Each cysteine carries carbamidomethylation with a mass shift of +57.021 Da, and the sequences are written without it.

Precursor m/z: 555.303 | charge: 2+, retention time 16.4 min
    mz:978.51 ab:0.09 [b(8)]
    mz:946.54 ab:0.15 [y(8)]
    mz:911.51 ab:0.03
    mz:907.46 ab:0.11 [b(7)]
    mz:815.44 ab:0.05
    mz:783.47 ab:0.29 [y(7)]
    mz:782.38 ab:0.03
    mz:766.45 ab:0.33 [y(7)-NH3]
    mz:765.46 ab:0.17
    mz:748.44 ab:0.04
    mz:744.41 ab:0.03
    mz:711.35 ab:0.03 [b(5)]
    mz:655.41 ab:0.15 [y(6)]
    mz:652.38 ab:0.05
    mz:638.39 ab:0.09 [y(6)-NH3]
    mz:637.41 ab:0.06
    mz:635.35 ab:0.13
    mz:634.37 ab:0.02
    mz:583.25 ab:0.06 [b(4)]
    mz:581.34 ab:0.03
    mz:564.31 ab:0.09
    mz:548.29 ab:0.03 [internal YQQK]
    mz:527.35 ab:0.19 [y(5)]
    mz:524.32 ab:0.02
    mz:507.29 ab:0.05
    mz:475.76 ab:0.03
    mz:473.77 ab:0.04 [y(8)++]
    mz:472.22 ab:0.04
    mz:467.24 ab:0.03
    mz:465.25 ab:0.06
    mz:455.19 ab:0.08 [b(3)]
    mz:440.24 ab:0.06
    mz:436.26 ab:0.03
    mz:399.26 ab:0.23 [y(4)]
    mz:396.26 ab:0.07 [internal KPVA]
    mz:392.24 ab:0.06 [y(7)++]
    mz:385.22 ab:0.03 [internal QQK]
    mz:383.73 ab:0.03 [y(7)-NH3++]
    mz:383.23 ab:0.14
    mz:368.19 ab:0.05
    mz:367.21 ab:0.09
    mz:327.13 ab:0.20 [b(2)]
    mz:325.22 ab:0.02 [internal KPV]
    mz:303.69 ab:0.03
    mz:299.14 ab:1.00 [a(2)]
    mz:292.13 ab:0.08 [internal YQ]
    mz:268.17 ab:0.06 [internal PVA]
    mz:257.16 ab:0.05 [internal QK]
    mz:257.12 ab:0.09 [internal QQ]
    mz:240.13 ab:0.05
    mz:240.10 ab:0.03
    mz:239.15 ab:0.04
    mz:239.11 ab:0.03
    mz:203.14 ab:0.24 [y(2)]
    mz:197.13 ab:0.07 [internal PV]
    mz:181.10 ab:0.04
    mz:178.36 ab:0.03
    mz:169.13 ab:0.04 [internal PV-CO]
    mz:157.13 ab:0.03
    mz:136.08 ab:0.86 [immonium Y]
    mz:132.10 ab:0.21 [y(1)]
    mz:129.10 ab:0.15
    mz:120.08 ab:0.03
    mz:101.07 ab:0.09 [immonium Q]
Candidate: YYQQKPVAL [99%]
Modifications: none | Bonds covered: 7 of 8 | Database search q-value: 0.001 | Neutral mass: 1108.591 Da | Order not fixed by the main ion series: P6-V7

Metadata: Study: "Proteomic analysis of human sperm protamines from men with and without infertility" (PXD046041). Sample from Homo sapiens. Peptides were generated by digestion with chymotrypsin. Instrument = Orbitrap Fusion Lumos.